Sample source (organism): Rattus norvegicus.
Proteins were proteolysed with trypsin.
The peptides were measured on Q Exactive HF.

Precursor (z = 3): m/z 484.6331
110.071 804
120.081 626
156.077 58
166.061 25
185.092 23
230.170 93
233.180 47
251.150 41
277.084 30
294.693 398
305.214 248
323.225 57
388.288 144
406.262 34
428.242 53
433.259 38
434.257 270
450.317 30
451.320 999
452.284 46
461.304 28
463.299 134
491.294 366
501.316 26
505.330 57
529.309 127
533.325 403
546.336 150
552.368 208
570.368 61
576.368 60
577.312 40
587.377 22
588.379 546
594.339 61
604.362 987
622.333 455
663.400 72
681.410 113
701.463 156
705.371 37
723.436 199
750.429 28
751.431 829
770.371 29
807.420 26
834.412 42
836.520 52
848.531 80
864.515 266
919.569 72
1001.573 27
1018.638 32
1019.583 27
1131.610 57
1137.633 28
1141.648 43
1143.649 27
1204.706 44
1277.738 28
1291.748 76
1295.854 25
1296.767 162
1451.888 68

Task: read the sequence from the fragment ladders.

The neutral mass of the precursor (m/z 484.6331, 3+) is 1450.877 Da.

Beginning at water plus a proton (19.018), read the y ions from the C-terminus:
y1 451.320: +432.302 = K(+304.21)
y2 588.379: +137.059 = H
y3 701.463: +113.084 = L/I
y4 848.531: +147.068 = F
y5 919.569: +71.038 = A
y6 1018.638: +99.069 = V
End of the y ladder to MH+: 433.25 = E with the terminal +304.21

Here is the b series, read from the N-terminus and starting from a proton (1.007):
b1 434.257: +433.250 = E with the terminal +304.21
b2 533.325: +99.068 = V
b3 604.362: +71.037 = A
b4 751.431: +147.069 = F
b5 864.515: +113.084 = L/I
b6 1001.573: +137.058 = H
The gap from the last b ion to the whole peptide (MH+, less water) is 432.30, which corresponds to K(+304.21)

The matched peptide is (tmtpro)-EVAFLHK(tmtpro), calculated mass 1450.879 Da. The ladders do not distinguish L from I.

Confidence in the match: 0.99
Peak annotations: 451.320 = y1, 604.362 = b3, 751.431 = b4, 110.071 = immonium H, 120.081 = immonium F, 588.379 = y2, 533.325 = b2, 294.693 = y2++, 434.257 = b1, 864.515 = b5, 305.214 = whole tag, 723.436 = a4, 701.463 = y3, 848.531 = y4, 919.569 = y5, 1451.888 = precursor, 570.368 = y2-H2O, 576.368 = a3, 505.330 = a2, 836.520 = a5, 251.150 = int LH, 406.262 = a1, 1018.638 = y6, 1001.573 = b6